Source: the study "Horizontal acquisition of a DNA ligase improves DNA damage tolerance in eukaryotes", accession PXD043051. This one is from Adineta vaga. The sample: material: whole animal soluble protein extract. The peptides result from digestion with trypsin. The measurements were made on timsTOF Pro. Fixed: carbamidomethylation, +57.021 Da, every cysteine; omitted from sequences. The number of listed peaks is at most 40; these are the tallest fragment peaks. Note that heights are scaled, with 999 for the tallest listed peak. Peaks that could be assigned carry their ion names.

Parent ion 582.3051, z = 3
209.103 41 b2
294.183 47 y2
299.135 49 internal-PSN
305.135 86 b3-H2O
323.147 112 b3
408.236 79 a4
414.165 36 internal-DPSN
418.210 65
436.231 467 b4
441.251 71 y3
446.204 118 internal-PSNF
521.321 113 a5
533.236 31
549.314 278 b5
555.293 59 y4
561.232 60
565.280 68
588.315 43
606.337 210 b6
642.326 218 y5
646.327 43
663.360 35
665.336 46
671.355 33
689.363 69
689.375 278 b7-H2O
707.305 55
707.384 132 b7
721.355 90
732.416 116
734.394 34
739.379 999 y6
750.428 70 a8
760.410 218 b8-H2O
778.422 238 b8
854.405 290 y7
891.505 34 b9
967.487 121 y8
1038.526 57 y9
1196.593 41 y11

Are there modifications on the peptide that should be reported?
Negative.

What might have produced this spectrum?
#1 HANLIGTALDPSNFFK (99%)

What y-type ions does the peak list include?
y2, y3, y4, y5, y6, y7, y8, y9 and y11.

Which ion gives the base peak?
You are looking at y6 at m/z 739.379, which corresponds to the last 6 residues (PSNFFK), charge 1+.

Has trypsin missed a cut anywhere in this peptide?
There are none.

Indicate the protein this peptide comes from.
Uncharacterized protein (EDS130_LOCUS3751, A0A813RD28, Adineta ricciae), residues 336 to 351 (other genes whose proteins hold it: 12).